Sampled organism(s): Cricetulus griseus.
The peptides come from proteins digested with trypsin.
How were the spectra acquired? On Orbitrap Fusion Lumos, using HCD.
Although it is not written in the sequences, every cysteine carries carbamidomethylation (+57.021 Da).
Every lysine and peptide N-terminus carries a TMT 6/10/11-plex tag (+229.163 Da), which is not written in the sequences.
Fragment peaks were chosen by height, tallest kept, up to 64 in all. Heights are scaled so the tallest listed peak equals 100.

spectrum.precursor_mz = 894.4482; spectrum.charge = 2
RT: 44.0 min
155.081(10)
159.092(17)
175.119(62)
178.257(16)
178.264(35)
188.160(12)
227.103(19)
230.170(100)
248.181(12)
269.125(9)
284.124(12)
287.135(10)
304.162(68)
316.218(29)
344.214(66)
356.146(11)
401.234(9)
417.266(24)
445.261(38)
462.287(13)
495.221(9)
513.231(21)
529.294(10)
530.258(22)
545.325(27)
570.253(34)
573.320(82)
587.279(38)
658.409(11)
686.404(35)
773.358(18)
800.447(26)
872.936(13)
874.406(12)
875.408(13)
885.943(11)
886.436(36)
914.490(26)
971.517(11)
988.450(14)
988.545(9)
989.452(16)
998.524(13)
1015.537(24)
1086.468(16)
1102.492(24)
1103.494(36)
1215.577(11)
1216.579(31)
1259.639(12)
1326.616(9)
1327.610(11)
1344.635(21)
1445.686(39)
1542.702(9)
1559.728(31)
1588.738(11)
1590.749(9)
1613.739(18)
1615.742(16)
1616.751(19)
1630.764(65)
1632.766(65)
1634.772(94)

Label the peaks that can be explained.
{"y1": 175.119, "y2": 304.162, "y4": 530.258, "y5": 587.279, "y6": 773.358, "y7": 874.406, "y8": 988.450, "y9": 1102.492, "y10": 1215.577, "b1": 344.214, "b2": 445.261, "b3": 573.320, "b4": 686.404, "b5": 800.447, "b6": 914.490, "b7": 1015.537, "y2-NH3": 287.135, "y4-NH3": 513.231, "y5-NH3": 570.253, "y11-NH3": 1326.616, "a1": 316.218, "a2": 417.266, "a3": 545.325, "a4": 658.409, "parent-NH3++": 885.943, "int. GP": 155.081, "int. PE": 227.103, "int. GPE": 284.124, "int. PEE": 356.146, "Imm-W": 159.092, "cleaved tag": 230.170, "y7 iso1": 875.408, "y8 iso1": 989.452, "y11-NH3 iso1": 1327.610}

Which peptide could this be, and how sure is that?
- NTQINNTWGPEER (99%)

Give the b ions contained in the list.
b1, b2, b3, b4, b5, b6 and b7.

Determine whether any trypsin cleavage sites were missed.
Zero.

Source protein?
Galectin (Lgals9, A0A9J7GD15), residues 277 to 289; number of other genes with the same peptide: 1.